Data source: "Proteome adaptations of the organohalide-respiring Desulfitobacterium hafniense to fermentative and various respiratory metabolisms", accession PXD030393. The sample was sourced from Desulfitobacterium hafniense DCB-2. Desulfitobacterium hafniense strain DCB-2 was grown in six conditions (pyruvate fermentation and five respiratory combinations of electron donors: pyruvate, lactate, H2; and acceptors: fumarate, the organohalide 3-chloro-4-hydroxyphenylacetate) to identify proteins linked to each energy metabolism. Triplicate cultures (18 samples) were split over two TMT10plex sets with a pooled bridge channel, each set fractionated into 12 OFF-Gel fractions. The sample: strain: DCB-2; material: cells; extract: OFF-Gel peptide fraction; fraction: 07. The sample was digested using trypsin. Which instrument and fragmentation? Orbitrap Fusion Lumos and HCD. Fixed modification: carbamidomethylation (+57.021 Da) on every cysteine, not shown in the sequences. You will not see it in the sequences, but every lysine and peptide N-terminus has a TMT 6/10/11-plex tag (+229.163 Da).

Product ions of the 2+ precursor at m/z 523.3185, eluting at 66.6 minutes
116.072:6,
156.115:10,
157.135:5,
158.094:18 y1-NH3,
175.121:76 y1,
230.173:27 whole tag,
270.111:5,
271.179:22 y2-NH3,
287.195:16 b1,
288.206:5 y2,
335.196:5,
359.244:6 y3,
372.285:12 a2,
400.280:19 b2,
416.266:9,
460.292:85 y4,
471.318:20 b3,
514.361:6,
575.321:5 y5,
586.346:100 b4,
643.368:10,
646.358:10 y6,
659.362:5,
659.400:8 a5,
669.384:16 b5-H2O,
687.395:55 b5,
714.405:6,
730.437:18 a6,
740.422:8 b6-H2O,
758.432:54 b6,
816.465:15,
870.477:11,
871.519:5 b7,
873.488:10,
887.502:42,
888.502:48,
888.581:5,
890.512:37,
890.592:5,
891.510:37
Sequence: GLADTALR
Probability: 99%
Next best: none
Elemental formula: C42[13C]4H81N12[15N]O14; Theoretical neutral mass: 1044.6130 Da; Cleavages seen: 7 of 7; Protein match: DNA-directed RNA polymerase subunit beta' (rpoC, Q250N9); Neutral mass: 1044.622 Da